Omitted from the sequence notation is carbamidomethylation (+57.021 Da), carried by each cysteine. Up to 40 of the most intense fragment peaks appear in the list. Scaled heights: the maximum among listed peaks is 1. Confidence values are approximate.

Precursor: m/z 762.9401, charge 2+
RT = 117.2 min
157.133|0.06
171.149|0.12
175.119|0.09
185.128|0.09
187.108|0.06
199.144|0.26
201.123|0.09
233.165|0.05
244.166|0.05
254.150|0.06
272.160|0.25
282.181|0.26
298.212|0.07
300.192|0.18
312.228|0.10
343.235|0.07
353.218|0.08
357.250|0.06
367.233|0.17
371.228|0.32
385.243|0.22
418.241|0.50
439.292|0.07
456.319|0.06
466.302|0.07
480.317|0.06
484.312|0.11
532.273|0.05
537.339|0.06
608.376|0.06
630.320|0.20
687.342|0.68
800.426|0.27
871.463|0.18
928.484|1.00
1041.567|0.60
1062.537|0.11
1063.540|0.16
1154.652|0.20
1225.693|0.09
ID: VSLAILGALGPDGVSR
Match probability: 0.99
Molecular formula: C67H117N19O21
Calculated monoisotopic mass: 1523.8671 Da
Precursor error: -1.0 ppm
Share of listed intensity explained: 81%
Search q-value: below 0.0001
Species: Ruegeria pomeroyi
Fragment assignments: y(10) 928.484, y(7) 687.342, y(11) 1041.567, y(4) 418.241, b(4) 371.228, y(8) 800.426, b(3)-H2O 282.181, SLA internal 272.160, SLAI internal 385.243, y(6) 630.320, y(12) 1154.652, y(9) 871.463, b(3) 300.192, b(5) 484.312, y(1) 175.119, LA internal 185.128, SL internal 201.123, y(13) 1225.693, b(4)-H2O 353.218, LAI internal 298.212, a(4) 343.235, b(5)-H2O 466.302, LA-CO internal 157.133, b(2) 187.108, a(5) 456.319, SLA-H2O internal 254.150

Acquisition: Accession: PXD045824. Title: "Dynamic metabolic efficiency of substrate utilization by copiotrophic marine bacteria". The study covers Alteromonas macleodii and Ruegeria pomeroyi DSS-3. Sample conditions: strain: DSS-3; material: cells; medium: acetate. Proteins were cut into peptides with trypsin. Spectra from Orbitrap Fusion.